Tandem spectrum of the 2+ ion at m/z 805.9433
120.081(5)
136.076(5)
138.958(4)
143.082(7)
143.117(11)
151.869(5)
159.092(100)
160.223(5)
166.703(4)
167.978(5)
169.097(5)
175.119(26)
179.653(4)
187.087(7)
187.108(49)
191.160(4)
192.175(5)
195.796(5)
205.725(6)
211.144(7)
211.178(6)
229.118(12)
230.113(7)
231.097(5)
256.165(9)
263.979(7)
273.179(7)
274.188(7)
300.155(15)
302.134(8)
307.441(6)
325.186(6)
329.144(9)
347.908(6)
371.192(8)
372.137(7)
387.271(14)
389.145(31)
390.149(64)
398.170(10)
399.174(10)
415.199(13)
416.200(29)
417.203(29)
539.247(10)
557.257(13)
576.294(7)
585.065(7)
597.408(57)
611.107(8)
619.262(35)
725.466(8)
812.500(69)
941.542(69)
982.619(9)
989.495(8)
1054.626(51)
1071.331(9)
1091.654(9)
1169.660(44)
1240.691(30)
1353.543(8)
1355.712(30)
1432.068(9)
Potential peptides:
1) AALDADLESQPILVR (prob. 99%)
Mods: none | Chemical formula: C70H119N19O24 | Bond coverage: 12 of 14 | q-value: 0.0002 | Protein match: Chlorophyllide reductase subunit Z (THSYN_31105, A0A2K8UIL4) | Residues: 432-446 | Measured neutral mass: 1609.872 Da | Order not fixed by the main ion series: P11-I12
Annotated peaks:
143.082,b2
175.119,y1
211.144,internal PI
229.118,internal LD
256.165,b3
274.188,y2
300.155,internal ALD
371.192,b4
387.271,y3
539.247,b6-H2O
557.257,b6
597.408,y5
725.466,y6
812.500,y7
941.542,y8
1054.626,y9
1169.660,y10
1240.691,y11
1355.712,y12

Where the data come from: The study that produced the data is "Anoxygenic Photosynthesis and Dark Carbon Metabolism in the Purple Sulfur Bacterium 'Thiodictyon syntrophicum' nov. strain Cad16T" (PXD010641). Organism(s): Candidatus Thiodictyon syntrophicum str. Cad16. Digestion protease: trypsin. The peptide ions were fragmented by HCD; the mass spectrometer was Q Exactive.